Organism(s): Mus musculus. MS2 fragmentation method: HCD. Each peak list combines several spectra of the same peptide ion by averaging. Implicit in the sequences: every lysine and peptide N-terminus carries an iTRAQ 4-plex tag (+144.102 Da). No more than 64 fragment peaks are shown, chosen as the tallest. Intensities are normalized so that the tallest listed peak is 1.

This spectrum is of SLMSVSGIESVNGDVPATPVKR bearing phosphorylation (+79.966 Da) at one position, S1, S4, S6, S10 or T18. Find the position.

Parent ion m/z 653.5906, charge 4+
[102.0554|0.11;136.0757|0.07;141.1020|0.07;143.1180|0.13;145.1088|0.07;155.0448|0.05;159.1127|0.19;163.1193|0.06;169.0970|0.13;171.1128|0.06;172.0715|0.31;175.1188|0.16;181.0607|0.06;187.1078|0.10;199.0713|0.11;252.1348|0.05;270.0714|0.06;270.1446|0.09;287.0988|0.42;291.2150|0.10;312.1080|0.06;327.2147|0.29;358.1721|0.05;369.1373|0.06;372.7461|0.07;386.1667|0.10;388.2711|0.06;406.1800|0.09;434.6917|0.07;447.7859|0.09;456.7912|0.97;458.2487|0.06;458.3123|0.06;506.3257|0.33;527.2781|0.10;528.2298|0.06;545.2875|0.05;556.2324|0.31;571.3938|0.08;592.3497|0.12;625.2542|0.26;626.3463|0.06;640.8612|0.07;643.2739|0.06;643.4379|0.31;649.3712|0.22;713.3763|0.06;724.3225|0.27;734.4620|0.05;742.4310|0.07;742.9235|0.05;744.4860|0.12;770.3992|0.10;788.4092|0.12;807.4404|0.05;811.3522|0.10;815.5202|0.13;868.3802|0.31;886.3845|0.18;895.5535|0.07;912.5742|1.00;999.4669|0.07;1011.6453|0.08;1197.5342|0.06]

On the basis of b1 at 312.1080 and b3 at 556.2324, the site that fits is S1, not S4. b1 at 312.1080 and b3 at 556.2324: consistent with S1, not with S6. The observation of b3 at 556.2324, b7 at 886.3845 and b8 at 999.4669 is consistent with S1 and inconsistent with S10. It sits on S1: S[+79.9663]LMSVSGIESVNGDVPATPVKR.

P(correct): 99%
Ions assigned:
  102.0554 imm(E)
  141.1020 internal-PA-CO
  143.1180 internal-GI-CO
  145.1088 tag ion
  159.1127 internal-SV-CO
  169.0970 internal-PA
  171.1128 internal-GI
  172.0715 internal-NG
  175.1188 y1
  187.1078 internal-SV
  252.1348 internal-PAT-H2O
  270.1446 internal-PAT
  287.0988 internal-NGD
  312.1080 b1
  327.2147 b2-H3PO4
  358.1721 internal-SVNG
  372.7461 y5²⁺
  386.1667 internal-VNGD
  447.7859 y7-H2O²⁺
  456.7912 y7²⁺
  506.3257 y8²⁺
  545.2875 b4-H3PO4
  556.2324 b3
  592.3497 y10²⁺
  625.2542 b4-H2O
  640.8612 y11-NH3²⁺
  643.4379 y4
  649.3712 y11²⁺
  724.3225 b5-H2O
  744.4860 y5
  788.4092 b7-H3PO4
  811.3522 b6-H2O
  815.5202 y6
  868.3802 b7-H2O
  886.3845 b7
  895.5535 y7-NH3
  912.5742 y7
  999.4669 b8
  1011.6453 y8
  1197.5342 b10-H2O